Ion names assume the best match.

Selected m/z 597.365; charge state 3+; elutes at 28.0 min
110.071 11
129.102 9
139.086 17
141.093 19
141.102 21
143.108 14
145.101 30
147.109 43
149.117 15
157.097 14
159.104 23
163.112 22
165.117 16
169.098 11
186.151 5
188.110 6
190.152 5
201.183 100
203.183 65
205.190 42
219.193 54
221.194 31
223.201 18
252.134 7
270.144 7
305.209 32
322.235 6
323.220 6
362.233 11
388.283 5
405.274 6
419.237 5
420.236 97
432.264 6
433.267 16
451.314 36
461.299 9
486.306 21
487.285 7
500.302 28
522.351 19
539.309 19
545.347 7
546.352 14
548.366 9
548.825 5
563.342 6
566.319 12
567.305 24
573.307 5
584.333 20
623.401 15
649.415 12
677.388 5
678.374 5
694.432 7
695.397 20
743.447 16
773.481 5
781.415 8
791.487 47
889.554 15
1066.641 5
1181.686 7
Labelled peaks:
- b1, 420.236
- y5, 791.487
- y1, 451.314
- cleaved tag, 305.209
- b3 2+, 500.302
- b2, 567.305
- y2, 522.351
- a2, 539.309
- y3, 623.401
- PAT-H2O internal, 252.134
- y4, 694.432
- PAT internal, 270.144
- y5-H2O, 773.481
- b4 2+, 548.825
Candidates:
1. (+304.21)-DFK(+304.21)PATAK(+304.21) 99%
Modifications: an iTRAQ 8-plex tag on the N-terminus, an iTRAQ 8-plex tag on K3 and an iTRAQ 8-plex tag on K8 | Elemental formula: C61[13C]21H136N19[15N]3O21 | Calculated mass: 1789.0866 Da | Bonds covered: 7 of 7 | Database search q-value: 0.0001 | Observed mass: 1789.073 Da | Order taken from the database: none

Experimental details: Species sampled: Capra hircus. The sample: strain: Anhui white goat; material: ovary; itraq mix: prepubertal and pubertal ovaries. The proteins underwent trypsin digestion. Measured on Q Exactive HF.